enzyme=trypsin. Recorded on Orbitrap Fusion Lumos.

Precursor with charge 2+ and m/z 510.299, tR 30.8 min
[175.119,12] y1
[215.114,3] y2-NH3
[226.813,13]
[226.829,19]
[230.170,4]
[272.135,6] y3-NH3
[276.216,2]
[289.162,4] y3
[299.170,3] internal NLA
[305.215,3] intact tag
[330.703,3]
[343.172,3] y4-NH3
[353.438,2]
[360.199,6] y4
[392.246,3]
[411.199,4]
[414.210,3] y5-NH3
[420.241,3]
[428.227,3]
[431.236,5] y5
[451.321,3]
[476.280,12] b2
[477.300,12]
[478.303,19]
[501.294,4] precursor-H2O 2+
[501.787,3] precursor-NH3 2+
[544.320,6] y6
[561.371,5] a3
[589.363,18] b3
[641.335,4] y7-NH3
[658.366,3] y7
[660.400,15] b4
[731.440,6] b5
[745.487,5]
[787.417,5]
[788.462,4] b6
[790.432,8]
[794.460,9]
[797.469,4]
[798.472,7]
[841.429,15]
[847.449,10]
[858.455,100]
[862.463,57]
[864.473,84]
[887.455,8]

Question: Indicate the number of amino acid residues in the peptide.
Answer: 8 residues long.

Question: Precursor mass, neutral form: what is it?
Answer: With 1.00728 as the proton mass, (m/z − 1.00728) × 2 = 1018.583 Da.

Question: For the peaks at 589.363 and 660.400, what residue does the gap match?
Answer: The residue mass of alanine (A) is 71.037, which matches the gap of 71.037.

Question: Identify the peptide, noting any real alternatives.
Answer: [+304.2071]-GNLAAGGR (0.99)

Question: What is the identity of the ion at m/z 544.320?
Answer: The ion y6 gives the peak at m/z 544.320; it corresponds to the last 6 residues (LAAGGR), charge 1+.

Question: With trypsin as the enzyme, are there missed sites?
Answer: No site was missed.